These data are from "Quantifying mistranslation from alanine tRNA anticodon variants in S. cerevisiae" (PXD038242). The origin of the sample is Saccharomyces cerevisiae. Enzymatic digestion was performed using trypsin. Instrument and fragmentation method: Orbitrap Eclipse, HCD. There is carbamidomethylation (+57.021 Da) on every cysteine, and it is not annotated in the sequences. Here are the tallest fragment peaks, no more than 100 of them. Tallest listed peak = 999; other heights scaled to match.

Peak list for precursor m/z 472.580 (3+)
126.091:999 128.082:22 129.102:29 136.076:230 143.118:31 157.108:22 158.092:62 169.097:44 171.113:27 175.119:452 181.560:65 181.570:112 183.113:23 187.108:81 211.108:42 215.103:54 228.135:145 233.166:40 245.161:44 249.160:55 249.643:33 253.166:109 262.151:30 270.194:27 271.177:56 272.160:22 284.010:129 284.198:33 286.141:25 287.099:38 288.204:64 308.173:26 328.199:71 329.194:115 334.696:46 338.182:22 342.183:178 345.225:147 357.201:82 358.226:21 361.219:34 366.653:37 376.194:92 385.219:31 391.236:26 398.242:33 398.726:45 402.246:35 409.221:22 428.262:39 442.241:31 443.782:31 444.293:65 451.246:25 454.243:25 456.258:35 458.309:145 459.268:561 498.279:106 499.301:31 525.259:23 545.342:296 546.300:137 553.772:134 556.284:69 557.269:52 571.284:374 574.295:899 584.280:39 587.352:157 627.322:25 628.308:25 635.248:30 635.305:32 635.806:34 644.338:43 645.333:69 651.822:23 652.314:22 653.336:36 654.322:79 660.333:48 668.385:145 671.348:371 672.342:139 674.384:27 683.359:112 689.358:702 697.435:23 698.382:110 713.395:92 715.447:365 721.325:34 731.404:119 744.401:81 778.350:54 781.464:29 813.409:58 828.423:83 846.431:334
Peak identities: 126.091 = imm K(ac)-NH3, 143.118 = imm K(ac), 157.108 = y1-H2O, 158.092 = y1-NH3, 175.119 = y1, 253.166 = b2-NH3, 270.194 = b2, 271.177 = y2-NH3, 287.099 = int. DGN, 288.204 = y2, 385.219 = y3-NH3, 402.246 = y3, 428.262 = a4, 442.241 = y4-NH3, 456.258 = b4, 459.268 = y4, 556.284 = y5-H2O, 557.269 = y5-NH3, 571.284 = b5, 574.295 = y5, 651.822 = y11++, 654.322 = b6-H2O, 744.401 = y6, 828.423 = y7-NH3
Top candidate: IREGDTK[Acetyl]DGNLR (confident, 99%)
Calculated monoisotopic mass: 1414.7165 Da; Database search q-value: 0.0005; Source protein: Nucleolar GTP-binding protein 2 (NOG2, P53742); Location: 12-23; Protein's organism: Saccharomyces cerevisiae; Precursor neutral mass: 1414.718 Da